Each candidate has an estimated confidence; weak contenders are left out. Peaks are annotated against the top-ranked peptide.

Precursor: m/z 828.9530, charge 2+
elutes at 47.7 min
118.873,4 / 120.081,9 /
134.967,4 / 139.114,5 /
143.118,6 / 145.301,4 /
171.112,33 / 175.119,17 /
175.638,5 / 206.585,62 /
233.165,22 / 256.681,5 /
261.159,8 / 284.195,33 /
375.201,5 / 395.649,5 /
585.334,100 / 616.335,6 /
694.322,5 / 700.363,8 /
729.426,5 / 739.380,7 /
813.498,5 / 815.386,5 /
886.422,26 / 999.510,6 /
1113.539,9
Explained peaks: 175.119 y1 | 585.334 y5 | 700.363 y6 | 815.386 y7 | 886.422 y8 | 999.510 y9 | 1113.539 y10 | 171.112 b2 | 284.195 b3 | 143.118 a2 | 233.165 int(LF-CO) | 261.159 int(LF) | 375.201 int(FLN) | 120.081 imm F
Candidate: AVLFLNLADDPAIER (confidence 0.99)
Modifications: none; Molecular formula: C75H121N19O23; Mass error: +1.9 ppm; Share of listed intensity explained: 70%; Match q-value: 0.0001; Protein's organism: Pyrococcus furiosus; Precursor neutral mass: 1655.891 Da; Residues whose order the peaks leave open: A1-V2, F4-L5, P11-E14

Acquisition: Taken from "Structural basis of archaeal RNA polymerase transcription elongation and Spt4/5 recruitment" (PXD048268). The sample analysed here came from Pyrococcus furiosus. Conditions of this sample: material: His-tag affinity eluate from cell lysate; genotype: His-tagged rpoD (RNA polymerase subunit D); treatment: pulldown bait: His-tagged RNA polymerase; time: 12 hours growth; medium: half-strength SME with yeast extract, peptone, pyruvate; setting: 95 °C, anaerobic. Enzyme used for proteolysis: trypsin. Data were collected on Q Exactive HF.